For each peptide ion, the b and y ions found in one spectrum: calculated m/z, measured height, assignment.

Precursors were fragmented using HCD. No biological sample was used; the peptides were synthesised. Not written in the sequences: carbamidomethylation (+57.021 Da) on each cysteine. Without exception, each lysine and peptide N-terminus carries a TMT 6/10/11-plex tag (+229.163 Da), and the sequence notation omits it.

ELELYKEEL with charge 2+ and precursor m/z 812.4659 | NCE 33
359.21 57 b1
472.30 26 b2
601.34 55 b3
617.88 43 b6(2+)
682.40 60 b7(2+)
714.42 35 b4
746.92 100 b8(2+)
877.49 23 b5
910.51 26 y5
1023.59 22 y6
1152.64 17 y7
1265.72 20 y8

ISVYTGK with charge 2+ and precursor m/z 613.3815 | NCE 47
343.25 66 b1
376.28 31 y1
430.29 100 b2
433.30 40 y2
529.35 33 b3
534.34 32 y3
692.42 16 b4
697.41 23 y4
793.47 4 b5
796.48 4 y5
883.51 13 y6

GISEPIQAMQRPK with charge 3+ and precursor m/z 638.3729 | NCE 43
237.17 3 y2(2+)
287.19 38 b1
376.28 42 y1
400.28 25 b2
473.33 86 y2
487.31 33 b3
544.32 6 y7(2+)
616.35 100 b4
649.38 17 y9(2+)
713.40 14 b5
720.90 4 b11(2+)
826.49 18 b6
888.53 6 y5
954.55 6 b7
959.57 9 y6
1025.58 4 b8
1087.62 6 y7
1297.76 8 y9

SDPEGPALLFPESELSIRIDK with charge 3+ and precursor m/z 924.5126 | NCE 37
317.20 12 b1
376.28 25 y1
432.23 100 b2
437.29 1 y5(2+)
480.81 1 y6(2+)
491.30 5 y2
529.28 4 b3
604.39 7 y3
645.38 8 y9(2+)
658.32 16 b4
715.35 31 b5
758.43 17 y11(2+)
760.49 2 y4
812.40 2 b6
831.97 9 y12(2+)
873.57 1 y5
883.44 32 b7
888.51 3 y13(2+)
945.05 2 y14(2+)
960.60 3 y6
996.52 20 b8
1029.10 2 y16(2+)
1057.61 4 y17(2+)
1073.69 5 y7
1109.60 12 b9
1170.65 8 y19(2+)
1198.63 2 b20(2+)
1202.73 2 y8
1256.67 5 b10
1289.76 6 y9
1418.81 3 y10
1515.86 33 y11
1662.93 13 y12
1776.01 6 y13
1889.09 2 y14
1960.13 1 y15

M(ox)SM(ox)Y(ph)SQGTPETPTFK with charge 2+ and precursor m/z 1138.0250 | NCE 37
376.28 57 y1
377.21 14 b1
464.24 6 b2
523.34 30 y2
624.39 6 y3
721.44 100 y4
822.49 27 y5
951.53 2 y6
1048.59 65 y7
1149.64 5 y8
1206.66 9 y9
1334.72 3 y10
1421.75 4 y11

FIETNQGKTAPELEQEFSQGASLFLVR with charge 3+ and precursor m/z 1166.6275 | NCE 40
175.12 53 y1
274.19 9 y2
377.24 100 b1
387.27 10 y3
490.32 42 b2
534.34 12 y4
619.37 50 b3
647.42 9 y5
688.90 40 b8(2+)
720.41 19 b4
734.46 12 y6
739.42 40 b9(2+)
774.94 41 b10(2+)
805.49 8 y7
823.47 3 b11(2+)
834.46 20 b5
862.51 27 y8
887.99 28 b12(2+)
944.53 13 b13(2+)
962.51 16 b6
990.57 15 y9
1009.05 16 b14(2+)
1019.54 13 b7
1073.08 8 b15(2+)
1077.61 29 y10
1137.60 11 b16(2+)
1211.14 2 b17(2+)
1224.67 29 y11
1240.17 2 y20(2+)
1254.65 1 b18(2+)
1268.68 3 y21(2+)
1318.68 1 b19(2+)
1332.71 1 y22(2+)
1353.72 14 y12
1376.79 7 b8
1389.73 2 y23(2+)
1477.84 4 b9
1481.77 14 y13
1482.77 11 b23(2+)
1548.88 4 b10
1610.82 7 y14
1612.85 2 b25(2+)
1723.90 6 y15
1852.94 1 y16
1950.00 8 y17